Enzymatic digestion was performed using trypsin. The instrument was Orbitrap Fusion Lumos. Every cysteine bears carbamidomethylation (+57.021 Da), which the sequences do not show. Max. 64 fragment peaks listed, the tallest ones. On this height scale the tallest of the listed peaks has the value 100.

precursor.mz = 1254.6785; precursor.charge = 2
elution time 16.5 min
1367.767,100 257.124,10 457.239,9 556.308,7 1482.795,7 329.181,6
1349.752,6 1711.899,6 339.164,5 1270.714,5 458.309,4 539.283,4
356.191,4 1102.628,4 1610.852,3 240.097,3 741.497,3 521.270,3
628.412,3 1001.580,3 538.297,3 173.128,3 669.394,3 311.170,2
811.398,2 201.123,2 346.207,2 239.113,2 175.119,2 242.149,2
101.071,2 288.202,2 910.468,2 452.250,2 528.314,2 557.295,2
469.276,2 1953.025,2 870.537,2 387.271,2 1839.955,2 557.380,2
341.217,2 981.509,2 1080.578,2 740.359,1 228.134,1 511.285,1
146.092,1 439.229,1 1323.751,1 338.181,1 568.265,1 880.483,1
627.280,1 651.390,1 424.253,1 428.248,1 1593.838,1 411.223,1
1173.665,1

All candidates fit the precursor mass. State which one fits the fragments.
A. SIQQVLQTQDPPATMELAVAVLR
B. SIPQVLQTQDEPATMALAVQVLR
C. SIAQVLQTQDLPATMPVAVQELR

A, that is, SIQQVLQTQDPPATMELAVAVLR. Tally of matched b and y ions: 22 for A, 4 for B and 3 for C.

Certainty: very strong, 99%
Annotated peaks:
mz,ion
101.071,immonium Q
173.128,a2
175.119,y1
201.123,b2
228.134,internal-QV
242.149,internal-IQ
257.124,internal-QQ
288.202,y2
311.170,b3-18
329.181,b3
341.217,internal-QVL
356.191,internal-QQV
387.271,y3
439.229,b4-18
457.239,b4
458.309,y4
469.276,internal-IQQV
528.314,a5
538.297,b5-18
539.283,b5-17
556.308,b5
557.380,y5
627.280,internal-PPATME
628.412,y6
669.394,b6
741.497,y7
870.537,y8
880.483,b8-18
1001.580,y9
1102.628,y10
1173.665,y11
1270.714,y12
1349.752,y13-18
1367.767,y13
1482.795,y14
1593.838,y15-17
1610.852,y15
1711.899,y16
1839.955,y17